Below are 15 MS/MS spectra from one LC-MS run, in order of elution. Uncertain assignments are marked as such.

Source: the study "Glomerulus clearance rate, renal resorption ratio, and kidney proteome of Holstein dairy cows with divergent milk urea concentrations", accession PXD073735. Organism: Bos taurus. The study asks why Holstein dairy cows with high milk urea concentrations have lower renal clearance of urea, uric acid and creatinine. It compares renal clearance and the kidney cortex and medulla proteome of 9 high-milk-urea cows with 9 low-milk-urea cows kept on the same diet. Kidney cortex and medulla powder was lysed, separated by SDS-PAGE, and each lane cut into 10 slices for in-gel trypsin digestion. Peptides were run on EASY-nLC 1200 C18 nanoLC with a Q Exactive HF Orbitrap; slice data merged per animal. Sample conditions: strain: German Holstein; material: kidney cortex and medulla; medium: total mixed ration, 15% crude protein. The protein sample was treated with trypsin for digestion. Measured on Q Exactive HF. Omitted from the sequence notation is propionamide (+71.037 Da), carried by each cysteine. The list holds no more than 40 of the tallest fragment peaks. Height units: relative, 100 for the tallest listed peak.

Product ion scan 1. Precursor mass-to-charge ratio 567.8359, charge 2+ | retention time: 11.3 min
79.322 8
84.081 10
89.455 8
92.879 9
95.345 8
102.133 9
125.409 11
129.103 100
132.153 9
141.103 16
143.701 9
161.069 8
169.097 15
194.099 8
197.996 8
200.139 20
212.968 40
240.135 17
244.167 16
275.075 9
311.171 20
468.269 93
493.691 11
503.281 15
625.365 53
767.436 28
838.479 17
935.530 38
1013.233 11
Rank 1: AKPAAAPAAAAPK
How sure: 90%
Matched peaks: y(1)-H2O+ (129.103), y(11)++ (468.269), y(7)+ (625.365), y(11)+ (935.530), y(9)+ (767.436), internal-PAAA (311.171), b(2)+ (200.139), y(10)+ (838.479), internal-PAA (240.135), y(2)+ (244.167), internal-PA-CO (141.103), internal-PA (169.097), imm. K-NH3 (84.081)

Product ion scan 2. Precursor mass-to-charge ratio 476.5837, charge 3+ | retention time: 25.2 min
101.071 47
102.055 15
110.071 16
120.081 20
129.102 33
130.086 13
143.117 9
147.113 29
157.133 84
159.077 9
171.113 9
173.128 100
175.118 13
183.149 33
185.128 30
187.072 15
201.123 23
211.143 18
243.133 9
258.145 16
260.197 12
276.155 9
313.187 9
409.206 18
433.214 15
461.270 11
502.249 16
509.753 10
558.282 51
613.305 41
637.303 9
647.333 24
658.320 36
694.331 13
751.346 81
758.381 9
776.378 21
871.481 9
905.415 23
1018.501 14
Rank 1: ALQPLEEGEGKEK
How sure: 99%
Matched peaks: a(2)+ (157.133), y(10)++ (558.282), imm. Q (101.071), y(11)-H2O++ (613.305), internal-PL-CO (183.149), y(1)-H2O+ (129.102), b(2)+ (185.128), y(1)+ (147.113), y(6)+ (647.333), y(8)+ (905.415), y(7)+ (776.378), internal-PL (211.143), y(2)-H2O+ (258.145), internal-EG (187.072), imm. E (102.055), y(9)+ (1018.501), y(1)-NH3+ (130.086), y(4)+ (461.270), y(9)++ (509.753), internal-LE (243.133), y(2)+ (276.155), internal-EG-CO (159.077), b(3)+ (313.187)

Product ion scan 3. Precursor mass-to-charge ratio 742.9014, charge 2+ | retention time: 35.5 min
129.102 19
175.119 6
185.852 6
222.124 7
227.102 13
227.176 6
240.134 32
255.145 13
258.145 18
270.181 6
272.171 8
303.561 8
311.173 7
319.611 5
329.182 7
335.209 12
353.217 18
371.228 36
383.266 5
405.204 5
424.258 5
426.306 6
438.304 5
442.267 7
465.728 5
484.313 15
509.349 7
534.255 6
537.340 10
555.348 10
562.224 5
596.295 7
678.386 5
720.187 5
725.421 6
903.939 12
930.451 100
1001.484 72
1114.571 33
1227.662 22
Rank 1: EKLIAPVAEEETR
How sure: 99%
Matched peaks: y(8)+ (930.451), y(9)+ (1001.484), b(3)+ (371.228), y(10)+ (1114.571), b(2)-H2O+ (240.134), y(11)+ (1227.662), b(2)+ (258.145), b(3)-H2O+ (353.217), b(4)+ (484.313), b(5)-H2O+ (537.340), b(5)+ (555.348), y(1)+ (175.119), internal-KLIA (426.306), y(4)+ (534.255), internal-LI (227.176), y(8)++ (465.728), y(12)++ (678.386), y(3)+ (405.204)

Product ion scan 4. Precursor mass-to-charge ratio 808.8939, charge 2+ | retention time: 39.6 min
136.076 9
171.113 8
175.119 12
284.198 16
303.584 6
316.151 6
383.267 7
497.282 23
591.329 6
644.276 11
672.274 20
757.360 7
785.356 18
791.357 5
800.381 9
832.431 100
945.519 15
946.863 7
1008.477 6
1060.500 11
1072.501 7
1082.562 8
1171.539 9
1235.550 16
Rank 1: YNEQHIPGSPFTAR
How sure: 90%
Matched peaks: y(8)+ (832.431), b(5)+ (672.274), b(6)+ (785.356), y(9)+ (945.519), y(1)+ (175.119), a(5)+ (644.276), imm. Y (136.076), p-NH3++ (800.381), y(10)+ (1082.562), a(6)+ (757.360), y(5)+ (591.329)
Another precursor seems to contribute: VALVYGQM(ox)NEPPGAR (2+), giving b(2)+ (171.113), b(3)+ (284.198), b(4)+ (383.267), y(5)+ (497.282), y(11)+ (1235.550)

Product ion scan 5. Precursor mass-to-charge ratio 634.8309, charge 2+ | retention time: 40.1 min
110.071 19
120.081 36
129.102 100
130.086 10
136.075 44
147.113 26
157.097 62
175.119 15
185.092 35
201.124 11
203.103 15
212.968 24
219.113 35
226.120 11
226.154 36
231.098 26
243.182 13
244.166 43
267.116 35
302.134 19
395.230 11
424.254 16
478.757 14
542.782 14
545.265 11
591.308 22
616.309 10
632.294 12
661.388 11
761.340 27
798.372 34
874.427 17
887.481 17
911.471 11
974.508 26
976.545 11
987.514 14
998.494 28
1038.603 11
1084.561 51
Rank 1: SPPLLESPDASR
How sure: 90%
Matched peaks: a(2)+ (157.097), y(10)+ (1084.561), b(2)+ (185.092), y(7)+ (761.340), y(11)++ (591.308), y(8)+ (874.427), y(1)+ (175.119), y(9)+ (987.514), y(10)++ (542.782), y(6)+ (632.294), b(4)+ (395.230), y(5)+ (545.265)

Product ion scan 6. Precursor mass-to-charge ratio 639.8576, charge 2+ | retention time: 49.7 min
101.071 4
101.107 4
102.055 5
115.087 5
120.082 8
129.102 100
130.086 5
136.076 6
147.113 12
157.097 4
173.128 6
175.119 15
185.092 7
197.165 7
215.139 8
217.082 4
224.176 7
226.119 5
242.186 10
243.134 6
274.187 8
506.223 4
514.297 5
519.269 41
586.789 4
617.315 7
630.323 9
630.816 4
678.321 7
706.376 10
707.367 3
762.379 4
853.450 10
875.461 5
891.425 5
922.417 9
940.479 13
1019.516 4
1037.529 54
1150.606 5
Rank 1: KLPSFGPYLEK
How sure: 99%
Matched peaks: y(1)-H2O+ (129.102), y(9)+ (1037.529), y(9)++ (519.269), y(8)+ (940.479), y(1)+ (147.113), y(7)+ (853.450), y(6)+ (706.376), b(2)+ (242.186), internal-LE-CO (215.139), imm. F (120.082), internal-PS (185.092), b(2)-H2O+ (224.176), internal-LE (243.134), imm. Y (136.076), y(10)+ (1150.606), imm. E (102.055), y(1)-NH3+ (130.086), a(1)+ (101.107), internal-PS-CO (157.097), y(9)-H2O+ (1019.516)

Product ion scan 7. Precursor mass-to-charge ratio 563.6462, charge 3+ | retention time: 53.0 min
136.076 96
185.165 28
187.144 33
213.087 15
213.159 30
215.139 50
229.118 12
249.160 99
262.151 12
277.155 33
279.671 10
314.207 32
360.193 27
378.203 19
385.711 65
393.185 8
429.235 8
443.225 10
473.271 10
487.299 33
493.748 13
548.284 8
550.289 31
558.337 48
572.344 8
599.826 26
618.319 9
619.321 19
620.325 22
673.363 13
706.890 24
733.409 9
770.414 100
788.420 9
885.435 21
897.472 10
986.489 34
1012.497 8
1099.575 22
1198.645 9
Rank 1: LYTLVLTDPDAPSRK
How sure: 99%
Matched peaks: y(7)+ (770.414), a(2)+ (249.160), imm. Y (136.076), y(7)++ (385.711), internal-TL (215.139), y(5)+ (558.337), y(9)+ (986.489), y(4)+ (487.299), internal-TL-CO (187.144), b(2)+ (277.155), internal-TLV (314.207), y(10)++ (550.289), internal-LV (213.159), internal-LV-CO (185.165), b(3)-H2O+ (360.193), y(11)++ (599.826), y(13)++ (706.890), y(10)+ (1099.575), y(8)+ (885.435), b(3)+ (378.203), internal-DP (213.087), y(9)++ (493.748), y(6)+ (673.363), y(8)++ (443.225), y(5)++ (279.671), b(4)-H2O+ (473.271), y(14)++ (788.420), y(11)+ (1198.645), internal-VLTD (429.235), b(5)-H2O+ (572.344)

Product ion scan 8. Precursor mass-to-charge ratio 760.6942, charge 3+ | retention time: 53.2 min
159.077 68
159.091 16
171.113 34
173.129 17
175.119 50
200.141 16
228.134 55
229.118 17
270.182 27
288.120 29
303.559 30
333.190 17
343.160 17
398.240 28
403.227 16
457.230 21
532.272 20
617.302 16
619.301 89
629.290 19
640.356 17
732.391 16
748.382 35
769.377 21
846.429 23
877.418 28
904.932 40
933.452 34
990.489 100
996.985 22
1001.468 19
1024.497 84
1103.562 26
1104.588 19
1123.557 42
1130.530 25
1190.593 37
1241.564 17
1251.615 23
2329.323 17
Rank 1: SAEPSPTVM(ox)SSSLGSNLSELDR
How sure: 99%
Matched peaks: y(9)+ (990.489), y(5)+ (619.301), b(2)+ (159.077), internal-NL (228.134), y(1)+ (175.119), y(17)++ (904.932), y(11)+ (1190.593), y(8)+ (933.452), b(3)+ (288.120), y(10)+ (1103.562), y(7)+ (846.429), y(19)++ (996.985), b(8)+ (769.377), y(4)+ (532.272), internal-LD (229.118), internal-NL-CO (200.141), y(6)+ (732.391), y(3)+ (403.227)
Another precursor seems to contribute: AVVQVFEGTSGIDAK (2+), giving b(2)+ (171.113), b(3)+ (270.182), b(4)+ (398.240), y(8)+ (748.382), y(10)+ (1024.497), y(11)+ (1123.557), y(12)+ (1251.615)

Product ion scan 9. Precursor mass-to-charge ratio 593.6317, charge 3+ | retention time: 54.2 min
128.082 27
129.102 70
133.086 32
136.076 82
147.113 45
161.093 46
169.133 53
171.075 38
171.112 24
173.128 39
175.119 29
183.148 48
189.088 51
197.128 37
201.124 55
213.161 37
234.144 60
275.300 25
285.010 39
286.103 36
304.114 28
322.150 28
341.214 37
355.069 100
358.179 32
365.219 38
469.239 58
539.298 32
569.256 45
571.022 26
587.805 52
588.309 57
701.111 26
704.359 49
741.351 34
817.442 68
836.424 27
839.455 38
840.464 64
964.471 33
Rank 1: STTSDIPLM(ox)LNQVESK
How sure: 90%
Matched peaks: y(1)-H2O+ (129.102), y(7)+ (817.442), y(2)+ (234.144), y(10)++ iso1 (588.309), y(10)++ (587.805), b(2)+ (189.088), y(6)+ (704.359), a(2)+ (161.093), y(1)+ (147.113), b(2)-H2O+ (171.075), internal-TSD-H2O (286.103), y(8)+ (964.471), internal-PLM(ox) (358.179), internal-TSD (304.114)

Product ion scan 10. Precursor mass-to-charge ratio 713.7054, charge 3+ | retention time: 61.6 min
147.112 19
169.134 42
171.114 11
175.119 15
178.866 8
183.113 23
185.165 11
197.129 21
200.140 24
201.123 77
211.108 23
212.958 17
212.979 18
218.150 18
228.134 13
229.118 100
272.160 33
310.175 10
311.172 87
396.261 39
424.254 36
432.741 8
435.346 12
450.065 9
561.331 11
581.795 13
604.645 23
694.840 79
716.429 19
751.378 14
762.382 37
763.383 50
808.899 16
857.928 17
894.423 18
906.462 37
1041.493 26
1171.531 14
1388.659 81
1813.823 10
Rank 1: EVVPVNIPEAQEEMKEVAK
How sure: 90%
Matched peaks: b(2)+ (229.118), internal-PVN (311.172), y(12)+ (1388.659), y(12)++ (694.840), a(2)+ (201.123), internal-VP-CO (169.134), y(16)++ (906.462), internal-PVNI (424.254), y(2)-H2O+ (200.140), y(16)+++ (604.645), b(2)-H2O+ (211.108), internal-VP (197.129), y(1)+ (147.112), y(2)+ (218.150), y(15)++ (857.928), y(13)++ (751.378), y(10)++ (581.795), internal-NI (228.134), internal-VA (171.114), b(3)-H2O+ (310.175)

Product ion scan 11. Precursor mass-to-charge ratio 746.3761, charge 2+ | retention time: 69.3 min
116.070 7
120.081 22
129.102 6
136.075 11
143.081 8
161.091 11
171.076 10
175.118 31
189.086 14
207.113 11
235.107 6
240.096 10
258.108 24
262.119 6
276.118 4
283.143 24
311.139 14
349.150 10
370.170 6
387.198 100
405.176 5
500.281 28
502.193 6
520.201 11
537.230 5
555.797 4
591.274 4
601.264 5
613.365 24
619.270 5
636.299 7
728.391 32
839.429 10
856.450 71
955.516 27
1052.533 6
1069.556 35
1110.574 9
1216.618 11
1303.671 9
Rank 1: STSFNVQDLLPDR
How sure: 99%
Matched peaks: y(3)+ (387.198), y(7)+ (856.450), y(9)+ (1069.556), y(6)+ (728.391), y(1)+ (175.118), y(4)+ (500.281), y(8)+ (955.516), b(3)-H2O+ (258.108), y(5)+ (613.365), imm. F (120.081), b(2)+ (189.086), internal-SF-CO (207.113), b(5)-NH3+ (520.201), a(2)+ (161.091), y(10)+ (1216.618), internal-SFN (349.150), b(2)-H2O+ (171.076), y(7)-NH3+ (839.429), y(11)+ (1303.671), b(6)+ (636.299), internal-SF (235.107), internal-FN (262.119), y(9)-NH3+ (1052.533), y(3)-NH3+ (370.170), b(4)-H2O+ (405.176), b(6)-NH3+ (619.270), b(5)+ (537.230), b(3)+ (276.118)

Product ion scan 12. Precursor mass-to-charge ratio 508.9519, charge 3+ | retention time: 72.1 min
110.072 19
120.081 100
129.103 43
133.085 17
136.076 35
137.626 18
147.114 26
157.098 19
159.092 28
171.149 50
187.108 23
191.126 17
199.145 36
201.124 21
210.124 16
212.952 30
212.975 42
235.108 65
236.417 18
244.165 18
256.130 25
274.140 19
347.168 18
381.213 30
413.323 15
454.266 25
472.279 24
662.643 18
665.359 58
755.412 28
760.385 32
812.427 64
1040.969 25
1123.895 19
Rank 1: VVSSVLQFGNISFK
How sure: 90%
Matched peaks: imm. F (120.081), y(7)+ (812.427), y(6)+ (665.359), a(2)+ (171.149), y(1)-H2O+ (129.103), b(2)+ (199.145), y(3)+ (381.213), y(1)+ (147.114), b(5)-H2O+ (454.266), internal-VSS-H2O (256.130), b(5)+ (472.279), internal-VSS (274.140)

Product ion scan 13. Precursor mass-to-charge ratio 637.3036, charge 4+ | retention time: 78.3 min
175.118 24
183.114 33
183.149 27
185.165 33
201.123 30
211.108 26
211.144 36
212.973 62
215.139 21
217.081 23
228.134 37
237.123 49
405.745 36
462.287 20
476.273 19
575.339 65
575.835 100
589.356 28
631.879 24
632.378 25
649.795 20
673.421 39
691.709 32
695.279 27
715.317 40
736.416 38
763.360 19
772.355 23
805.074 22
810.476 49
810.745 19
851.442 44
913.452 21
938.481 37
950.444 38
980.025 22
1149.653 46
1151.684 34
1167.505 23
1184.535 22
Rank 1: TYDTDVPLVLMNSFNTDEDTKK
How sure: 60%
Matched peaks: a(2)+ (237.123), y(12)++ (715.317), y(8)+ (950.444), b(6)+ (695.279), y(10)-NH3+ (1167.505), y(10)+ (1184.535), y(11)++ (649.795), y(13)-NH3++ (763.360)

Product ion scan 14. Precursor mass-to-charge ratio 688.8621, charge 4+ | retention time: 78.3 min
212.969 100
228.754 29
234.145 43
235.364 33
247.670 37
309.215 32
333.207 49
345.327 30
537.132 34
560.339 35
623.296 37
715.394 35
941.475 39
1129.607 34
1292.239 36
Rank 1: AGHQSAATSNLSGLSLQEAQQILNVSK
How sure: 60%
Matched peaks: y(3)+ (333.207), y(2)+ (234.145), b(7)+ (623.296), y(5)+ (560.339), y(10)+ (1129.607)

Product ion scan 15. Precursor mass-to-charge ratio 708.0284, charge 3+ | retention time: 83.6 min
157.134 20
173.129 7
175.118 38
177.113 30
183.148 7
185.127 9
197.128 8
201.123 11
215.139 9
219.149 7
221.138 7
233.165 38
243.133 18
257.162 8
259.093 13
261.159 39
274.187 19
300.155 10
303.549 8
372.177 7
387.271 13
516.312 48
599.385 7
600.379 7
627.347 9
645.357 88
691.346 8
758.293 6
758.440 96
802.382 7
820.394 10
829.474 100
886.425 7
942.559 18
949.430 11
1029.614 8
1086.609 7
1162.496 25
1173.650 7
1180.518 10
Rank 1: FLIEGMEESGSLALEELVR
How sure: 99%
Matched peaks: y(7)+ (829.474), y(6)+ (758.440), y(5)+ (645.357), y(4)+ (516.312), b(2)+ (261.159), a(2)+ (233.165), y(1)+ (175.118), b(11)-H2O+ (1162.496), internal-LA-CO (157.134), y(2)+ (274.187), y(8)+ (942.559), internal-IE (243.133), y(3)+ (387.271), internal-EE (259.093), b(8)+ (949.430), internal-SL (201.123), b(11)+ (1180.518), b(7)+ (820.394), internal-IEG (300.155), y(5)-H2O+ (627.347), internal-IE-CO (215.139), internal-LA (185.127), y(2)-NH3+ (257.162), b(6)+ (691.346), internal-SL-CO (173.129), y(10)+ (1086.609), internal-LEE (372.177), y(11)+ (1173.650), b(7)-H2O+ (802.382)